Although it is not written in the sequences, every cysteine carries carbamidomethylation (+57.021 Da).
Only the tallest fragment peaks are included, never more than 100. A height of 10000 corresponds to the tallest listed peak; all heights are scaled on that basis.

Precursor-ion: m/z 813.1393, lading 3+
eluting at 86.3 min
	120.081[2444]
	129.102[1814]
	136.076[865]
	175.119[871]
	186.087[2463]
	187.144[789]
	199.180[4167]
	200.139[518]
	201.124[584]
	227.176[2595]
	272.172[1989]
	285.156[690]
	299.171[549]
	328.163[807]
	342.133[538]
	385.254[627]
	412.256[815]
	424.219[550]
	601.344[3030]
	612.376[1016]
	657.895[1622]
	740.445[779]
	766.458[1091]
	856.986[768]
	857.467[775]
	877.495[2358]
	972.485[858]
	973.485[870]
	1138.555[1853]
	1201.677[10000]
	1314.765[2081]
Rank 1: LLGQVTIANGGVLPNIHQNLLPR (99%)
Mods: none; Formula: C109H185N33O30; Intensity explained: 74%; Bond coverage: 11 of 22; Protein: Histone H2A (LOC101255365, A0A3Q7FES6); Protein positions: 104-126; Species: Solanum lycopersicum; Neutral mass: 2436.396 Da
Peak labels:
175.119 → y1+
272.172 → y2+
385.254 → y3+
740.445 → y6+
877.495 → y7+
1201.677 → y10+
601.344 → y10++
1314.765 → y11+
657.895 → y11++
856.986 → y16++
227.176 → b2+
412.256 → b4+
612.376 → b6+
199.180 → a2+
186.087 → internal-GQ
201.124 → internal-VT
285.156 → internal-GQV
299.171 → internal-LGQ
328.163 → internal-NGGV

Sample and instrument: Species sampled: Solanum lycopersicum. Conditions of this sample: strain: Micro-Tom; material: stamens from 10 mm floral buds. The peptides result from digestion with trypsin. These spectra were measured on Q Exactive.